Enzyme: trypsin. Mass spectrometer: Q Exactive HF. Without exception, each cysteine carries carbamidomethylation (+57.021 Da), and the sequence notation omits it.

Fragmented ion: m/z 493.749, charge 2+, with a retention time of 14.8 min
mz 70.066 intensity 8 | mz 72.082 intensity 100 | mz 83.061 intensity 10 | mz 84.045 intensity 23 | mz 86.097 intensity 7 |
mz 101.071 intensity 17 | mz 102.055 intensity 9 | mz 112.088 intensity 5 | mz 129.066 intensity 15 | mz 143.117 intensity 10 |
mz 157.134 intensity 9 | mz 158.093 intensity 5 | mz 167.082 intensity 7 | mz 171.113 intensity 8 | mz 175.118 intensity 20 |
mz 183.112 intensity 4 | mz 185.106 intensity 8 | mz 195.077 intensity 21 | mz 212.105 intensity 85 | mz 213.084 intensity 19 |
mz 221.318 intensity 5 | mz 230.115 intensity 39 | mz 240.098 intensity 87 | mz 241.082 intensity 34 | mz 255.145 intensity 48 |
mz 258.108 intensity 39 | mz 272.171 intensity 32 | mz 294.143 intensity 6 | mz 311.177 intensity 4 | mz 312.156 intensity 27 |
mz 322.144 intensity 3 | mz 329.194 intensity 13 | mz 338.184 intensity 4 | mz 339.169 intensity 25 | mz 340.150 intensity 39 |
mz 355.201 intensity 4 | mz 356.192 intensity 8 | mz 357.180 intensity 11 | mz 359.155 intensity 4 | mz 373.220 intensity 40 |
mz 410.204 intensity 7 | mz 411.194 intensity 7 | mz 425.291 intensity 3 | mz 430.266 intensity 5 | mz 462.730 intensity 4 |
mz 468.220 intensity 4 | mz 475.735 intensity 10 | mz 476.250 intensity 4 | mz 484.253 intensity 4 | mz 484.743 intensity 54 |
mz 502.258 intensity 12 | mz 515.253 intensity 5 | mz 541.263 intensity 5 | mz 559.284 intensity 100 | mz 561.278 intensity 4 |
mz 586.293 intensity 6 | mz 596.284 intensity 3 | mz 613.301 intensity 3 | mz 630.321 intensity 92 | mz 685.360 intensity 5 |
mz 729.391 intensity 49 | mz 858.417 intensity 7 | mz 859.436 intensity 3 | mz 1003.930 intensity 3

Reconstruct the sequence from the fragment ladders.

The uncharged mass of the precursor at m/z 493.749 (2+) is 985.483 Da.

y ladder, read from the C-terminal end, beginning with water plus a proton (19.018):
y1 175.118: +156.100 = R
y2 272.171: +97.053 = P
y3 373.220: +101.049 = T
y4 502.258: +129.038 = E
y5 559.284: +57.026 = G
y6 630.321: +71.037 = A
y7 729.391: +99.070 = V
Subtract the last y ion from the whole peptide (MH+): 257.10 = possibly A + W, or C(+57.02) + P, or E + Q (order not shown)

b series, N-terminal residue first, counted from a proton (1.007):
b2 258.108: +257.101 = possibly A + W, or C(+57.02) + P, or E + Q (order not shown)
b3 357.180: +99.072 = V

Putting the steps together: <257.101>VAGETPR. This is not a full sequence.

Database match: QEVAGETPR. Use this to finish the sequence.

The gap of 257.101 is QE, calculated 257.101.
The whole peptide comes to 985.483 Da, against 985.483 measured.

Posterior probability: 99%
Peaks accounted for: 175.118 [y1] | 272.171 [y2] | 373.220 [y3] | 502.258 [y4] | 559.284 [y5] | 630.321 [y6] | 729.391 [y7] | 258.108 [b2] | 357.180 [b3] | 158.093 [y1-NH3] | 255.145 [y2-NH3] | 356.192 [y3-NH3] | 484.253 [y4-H2O] | 613.301 [y6-NH3] | 240.098 [b2-H2O] | 241.082 [b2-NH3] | 339.169 [b3-H2O] | 340.150 [b3-NH3] | 410.204 [b4-H2O] | 101.071 [a1] | 230.115 [a2] | 484.743 [precursor-H2O²⁺] | 129.066 [AG internal] | 143.117 [VA-CO internal] | 171.113 [VA internal] | 359.155 [AGET internal] | 70.066 [imm P] | 72.082 [imm V] | 84.045 [imm E-H2O] | 102.055 [imm E] | 112.088 [imm R-NH3]